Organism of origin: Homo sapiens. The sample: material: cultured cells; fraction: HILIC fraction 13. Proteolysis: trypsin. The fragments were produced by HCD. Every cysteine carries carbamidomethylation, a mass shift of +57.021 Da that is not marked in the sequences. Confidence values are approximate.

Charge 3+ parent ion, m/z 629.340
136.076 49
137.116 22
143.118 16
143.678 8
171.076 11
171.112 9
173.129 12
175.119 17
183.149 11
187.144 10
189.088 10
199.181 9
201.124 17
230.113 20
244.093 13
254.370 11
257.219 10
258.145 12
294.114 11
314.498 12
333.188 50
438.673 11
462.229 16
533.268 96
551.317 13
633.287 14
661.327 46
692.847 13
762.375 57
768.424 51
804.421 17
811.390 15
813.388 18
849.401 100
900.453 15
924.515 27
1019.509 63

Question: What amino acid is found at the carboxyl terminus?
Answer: Arginine, written R.

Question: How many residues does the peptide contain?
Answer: A total of 18 residues.

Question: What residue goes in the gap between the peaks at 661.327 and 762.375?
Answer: The observed gap, 101.048, agrees with the residue mass of threonine (T), 101.048.

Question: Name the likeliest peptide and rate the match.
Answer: {"KEPLTQAVGLSTQAEGTR": "99%"}

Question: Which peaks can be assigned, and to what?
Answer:
  175.119 y1
  333.188 y3
  462.229 y4
  533.268 y5
  661.327 y6
  762.375 y7
  849.401 y8
  1019.509 y10
  258.145 b2
  768.424 b7
  924.515 b9
  551.317 b5-H2O
  143.118 int. AV-CO
  171.076 int. ST-H2O
  171.112 int. AV
  173.129 int. LS-CO
  189.088 int. ST
  201.124 int. LS
  230.113 int. TQ